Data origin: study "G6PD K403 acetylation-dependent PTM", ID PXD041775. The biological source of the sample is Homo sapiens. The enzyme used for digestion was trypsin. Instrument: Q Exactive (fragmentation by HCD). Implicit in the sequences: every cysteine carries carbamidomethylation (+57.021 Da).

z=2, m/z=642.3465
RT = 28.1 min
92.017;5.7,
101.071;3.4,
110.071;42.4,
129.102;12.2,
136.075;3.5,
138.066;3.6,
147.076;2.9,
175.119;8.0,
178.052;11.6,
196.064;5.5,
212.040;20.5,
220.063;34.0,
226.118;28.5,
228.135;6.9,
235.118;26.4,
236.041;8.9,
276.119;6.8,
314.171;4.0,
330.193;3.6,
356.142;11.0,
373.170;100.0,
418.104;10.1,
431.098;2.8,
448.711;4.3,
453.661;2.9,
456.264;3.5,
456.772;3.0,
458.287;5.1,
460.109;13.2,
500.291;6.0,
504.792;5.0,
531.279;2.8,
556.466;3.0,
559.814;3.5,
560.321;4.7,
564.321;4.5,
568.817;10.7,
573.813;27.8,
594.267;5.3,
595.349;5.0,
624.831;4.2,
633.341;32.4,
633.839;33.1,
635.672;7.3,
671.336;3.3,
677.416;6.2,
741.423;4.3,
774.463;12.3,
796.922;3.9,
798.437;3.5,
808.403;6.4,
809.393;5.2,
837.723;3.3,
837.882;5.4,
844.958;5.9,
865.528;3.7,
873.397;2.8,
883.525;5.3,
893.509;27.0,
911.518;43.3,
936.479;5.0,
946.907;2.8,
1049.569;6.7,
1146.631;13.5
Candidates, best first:
- HPIKHQGLPQE [0.99]
Mods: none
Theoretical neutral mass: 1282.6782 Da
Error: +0.2 ppm
Matched intensity: 65%
Bond coverage: 10 of 10
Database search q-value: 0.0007
Organism: Bos taurus
Observed mass: 1282.678 Da
Peak identities: y2 at 276.119; y3 at 373.170; y6 at 671.336; y7 at 808.403; y8 at 936.479; y9 at 1049.569; y10 at 1146.631; y10^2 at 573.813; b2 at 235.118; b6 at 741.423; b7 at 798.437; b8 at 911.518; b8^2 at 456.264; b9^2 at 504.792; b10^2 at 568.817; y3-17 at 356.142; b3-18 at 330.193; b4-18 at 458.287; b5-18 at 595.349; b8-18 at 893.509; b10-18^2 at 559.814; a8 at 883.525; precursor-18^2 at 633.341; precursor-17^2 at 633.839; int. PQ at 226.118; imm Q at 101.071; imm H at 110.071